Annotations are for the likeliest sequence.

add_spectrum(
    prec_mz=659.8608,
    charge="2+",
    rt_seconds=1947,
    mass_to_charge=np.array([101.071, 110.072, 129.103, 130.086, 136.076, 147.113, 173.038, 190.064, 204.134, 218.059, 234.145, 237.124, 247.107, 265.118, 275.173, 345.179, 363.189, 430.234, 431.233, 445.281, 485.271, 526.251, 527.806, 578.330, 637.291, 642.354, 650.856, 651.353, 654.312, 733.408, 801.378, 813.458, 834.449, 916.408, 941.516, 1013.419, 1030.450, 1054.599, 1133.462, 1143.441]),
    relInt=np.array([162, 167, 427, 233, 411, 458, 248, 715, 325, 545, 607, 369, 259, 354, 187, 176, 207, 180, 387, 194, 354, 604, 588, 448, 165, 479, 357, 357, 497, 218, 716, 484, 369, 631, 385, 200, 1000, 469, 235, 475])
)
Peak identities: 101.071 imm(Q) | 129.103 y1-H2O | 130.086 y1-NH3 | 136.076 imm(Y) | 147.113 y1 | 204.134 y2 | 237.124 a2 | 247.107 b2-H2O | 265.118 b2 | 485.271 y5 | 527.806 y10 2+ | 578.330 y11 2+ | 650.856 p-H2O 2+ | 651.353 p-NH3 2+ | 733.408 b6 | 813.458 y8 | 834.449 b7 | 941.516 y9 | 1054.599 y10
Call: YTLQARTPPSGK (99%)
Chemical formula: C58H95N17O18
Matched intensity: 45%
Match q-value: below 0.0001
Protein: Contactin-2 (Cntn2, Q61330)
Species: Mus musculus

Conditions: Origin (species): Mus musculus. Conditions of this sample: strain: C57BL/10J; extract: SDS lysate, MED FASP LysC and trypsin digest. The protein sample was treated with trypsin for digestion. Instrument used: Q Exactive HF. Fragmentation used: HCD.